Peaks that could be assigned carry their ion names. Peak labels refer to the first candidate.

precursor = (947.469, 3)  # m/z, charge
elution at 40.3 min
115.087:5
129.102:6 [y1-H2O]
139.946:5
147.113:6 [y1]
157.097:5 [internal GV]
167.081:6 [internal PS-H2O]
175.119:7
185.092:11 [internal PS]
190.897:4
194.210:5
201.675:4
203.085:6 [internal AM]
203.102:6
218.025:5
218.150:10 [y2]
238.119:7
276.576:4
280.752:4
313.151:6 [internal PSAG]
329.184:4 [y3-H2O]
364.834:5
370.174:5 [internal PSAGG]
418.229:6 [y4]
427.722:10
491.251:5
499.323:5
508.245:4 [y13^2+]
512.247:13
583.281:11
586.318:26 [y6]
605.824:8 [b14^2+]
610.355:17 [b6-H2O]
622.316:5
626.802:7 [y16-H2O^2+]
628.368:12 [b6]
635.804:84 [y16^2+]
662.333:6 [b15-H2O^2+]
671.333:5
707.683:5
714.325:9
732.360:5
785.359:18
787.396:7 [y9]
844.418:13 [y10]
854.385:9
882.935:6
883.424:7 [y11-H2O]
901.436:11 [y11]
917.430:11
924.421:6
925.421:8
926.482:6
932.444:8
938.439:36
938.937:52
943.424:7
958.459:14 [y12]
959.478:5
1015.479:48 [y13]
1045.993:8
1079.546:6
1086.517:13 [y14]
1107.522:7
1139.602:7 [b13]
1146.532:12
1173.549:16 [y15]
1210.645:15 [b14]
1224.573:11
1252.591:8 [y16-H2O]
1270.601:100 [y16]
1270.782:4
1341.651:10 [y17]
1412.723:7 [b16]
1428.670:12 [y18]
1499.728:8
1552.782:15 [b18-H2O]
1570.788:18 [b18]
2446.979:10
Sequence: EKLASVPSGGGGVAMASAPSAGGGGGGSPAAEAK
P(correct): 0.99
Calculated mass: 2839.3770 Da; Intensity explained: 60%; Bonds covered: 17 of 33; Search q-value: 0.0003; Order not shown by the fragments: E1-V6, P7-V13, M15-A16, G26-S28, P29-A30, A31-E32

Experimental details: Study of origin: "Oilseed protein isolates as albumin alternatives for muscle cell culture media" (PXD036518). Sample conditions: organism: Brassica napus; material: rapeseed protein isolate; extract: alkaline extraction, acid precipitation, soluble at pH 7.2, ultrafiltration 3 kDa. Cleaved with trypsin. Spectra from Orbitrap Exploris 480, fragmentation method HCD.